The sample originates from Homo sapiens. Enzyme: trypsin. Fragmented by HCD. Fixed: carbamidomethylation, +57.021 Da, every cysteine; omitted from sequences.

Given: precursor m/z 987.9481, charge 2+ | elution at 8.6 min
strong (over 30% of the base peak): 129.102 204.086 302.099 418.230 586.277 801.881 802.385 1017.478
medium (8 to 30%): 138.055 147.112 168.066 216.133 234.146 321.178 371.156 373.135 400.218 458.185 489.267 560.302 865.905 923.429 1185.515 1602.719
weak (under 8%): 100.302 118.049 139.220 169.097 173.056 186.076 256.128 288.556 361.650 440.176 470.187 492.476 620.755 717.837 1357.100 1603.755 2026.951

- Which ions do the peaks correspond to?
  147.112 is y1; 234.146 is y2; 321.178 is y3; 418.230 is y4; 489.267 is y5; 560.302 is y6; 1017.478 is y11; 717.837 is y15²⁺; 801.881 is y17²⁺; 865.905 is y19²⁺; 923.429 is y20²⁺; 302.099 is b3; 373.135 is b4; 470.187 is b5; 129.102 is y1-H2O; 216.133 is y2-H2O; 400.218 is y4-H2O; 169.097 is int AP; 173.056 is int DG; 256.128 is int PAS; 371.156 is int PASD; 458.185 is int PASDS; 802.385 is y17²⁺ iso1

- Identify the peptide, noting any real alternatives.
  (ac)-SDGAPASDSKPGSSEAAPSSK, secure

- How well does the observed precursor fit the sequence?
  m/z calculated: 987.9480. Resulting error: +0.1 ppm.

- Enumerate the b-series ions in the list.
  b3, b4 and b5.